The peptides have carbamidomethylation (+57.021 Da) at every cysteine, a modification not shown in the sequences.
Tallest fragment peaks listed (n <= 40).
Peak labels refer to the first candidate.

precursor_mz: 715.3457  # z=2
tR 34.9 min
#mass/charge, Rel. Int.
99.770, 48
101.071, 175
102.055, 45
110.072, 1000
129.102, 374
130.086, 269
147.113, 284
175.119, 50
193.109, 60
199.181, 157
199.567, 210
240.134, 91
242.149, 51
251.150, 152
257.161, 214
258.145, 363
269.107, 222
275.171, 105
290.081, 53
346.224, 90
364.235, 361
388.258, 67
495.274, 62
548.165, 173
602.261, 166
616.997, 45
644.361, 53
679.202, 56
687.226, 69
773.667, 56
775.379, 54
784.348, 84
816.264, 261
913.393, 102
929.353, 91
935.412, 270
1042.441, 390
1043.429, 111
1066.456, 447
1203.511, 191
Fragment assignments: Imm-Q 101.071 | Imm-E 102.055 | Imm-H 110.072 | y1-H2O 129.102 | y1-NH3 130.086 | y1 147.113 | a2 199.181 | int IQ 242.149 | int LH 251.150 | y2-H2O 257.161 | y2-NH3 258.145 | int HM 269.107 | y2 275.171 | int CE 290.081 | b3-H2O 346.224 | b3 364.235 | y3 388.258 | b4 495.274 | int CEEE 548.165 | y9^2 602.261 | y6 775.379 | b6 784.348 | b7 913.393 | y7 935.412 | b8 1042.441 | y8 1066.456 | y9 1203.511
Putative peptide: LLHMCEEEIQK
Est. probability: 0.99
Matched intensity: 83%
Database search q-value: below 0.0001

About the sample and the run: Sample organism: Schistosoma mansoni. The proteins had been digested by trypsin.